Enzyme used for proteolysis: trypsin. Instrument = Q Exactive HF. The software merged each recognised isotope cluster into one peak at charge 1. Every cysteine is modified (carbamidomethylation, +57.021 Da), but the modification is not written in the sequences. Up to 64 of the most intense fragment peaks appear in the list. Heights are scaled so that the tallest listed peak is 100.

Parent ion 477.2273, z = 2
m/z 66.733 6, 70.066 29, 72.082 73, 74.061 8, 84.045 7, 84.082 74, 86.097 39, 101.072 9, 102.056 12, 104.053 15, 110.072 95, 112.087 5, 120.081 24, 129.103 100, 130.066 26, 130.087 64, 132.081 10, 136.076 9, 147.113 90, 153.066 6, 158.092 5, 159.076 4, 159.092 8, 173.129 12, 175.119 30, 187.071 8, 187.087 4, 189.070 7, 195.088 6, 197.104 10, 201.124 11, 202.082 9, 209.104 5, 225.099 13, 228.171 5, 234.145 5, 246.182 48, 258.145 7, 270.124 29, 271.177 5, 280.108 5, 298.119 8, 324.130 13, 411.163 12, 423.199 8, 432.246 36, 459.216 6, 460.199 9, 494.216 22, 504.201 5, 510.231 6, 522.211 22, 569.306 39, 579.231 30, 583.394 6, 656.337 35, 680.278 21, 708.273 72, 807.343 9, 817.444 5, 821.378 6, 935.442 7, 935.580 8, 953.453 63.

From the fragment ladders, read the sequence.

Given a precursor m/z of 477.2273 and a charge of 2+, the neutral mass equals 952.440 Da.

We read the y series from the C-terminus, starting from water plus a proton (19.018):
y1 147.113: +128.095 = K
y2 246.182: +99.069 = V
y ion 432.246: +186.064 = perhaps W, or A + D, or E + G (order unknown)
y ion 569.306: +137.060 = H
y ion 656.337: +87.031 = S
From the last y ion to the intact peptide (MH+): 297.11 = a stretch of undetermined residues

b series (read from the N-terminus; start 1.007, a proton):
b ion 298.119: +297.112 = a stretch of undetermined residues
b ion 522.211: +224.092 = perhaps H + S (order unknown)
b ion 579.231: +57.020 = G
b ion 708.273: +129.042 = E
b ion 807.343: +99.070 = V
Going from the last b ion to the whole peptide (MH+ minus water): 128.09 = K

From these steps alone: [gap 297.112]SHGEVK.

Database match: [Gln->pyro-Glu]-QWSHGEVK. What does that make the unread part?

297.112 Da is [Gln->pyro-Glu]-QW, whose residues add up to 297.111.
Its calculated mass is 952.440 Da, and the precursor gives 952.440.

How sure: very strong
Fragment ions:
72.082 immonium V
84.045 a1+
84.082 immonium K-NH3
101.072 immonium Q
102.056 immonium E
110.072 immonium H
129.103 y1-H2O+
130.087 y1-NH3+
147.113 y1+
159.076 int(GE-CO)
159.092 immonium W
187.071 int(GE)
195.088 int(HG)
197.104 int(SH-CO)
225.099 int(SH)
228.171 y2-H2O+
246.182 y2+
270.124 a2+
280.108 b2-H2O+
298.119 b2+
324.130 int(HGE)
411.163 int(SHGE)
423.199 int(HGEV)
432.246 y4+
494.216 a4+
504.201 b4-H2O+
522.211 b4+
569.306 y5+
579.231 b5+
656.337 y6+
680.278 a6+
708.273 b6+
807.343 b7+
953.453 precursor+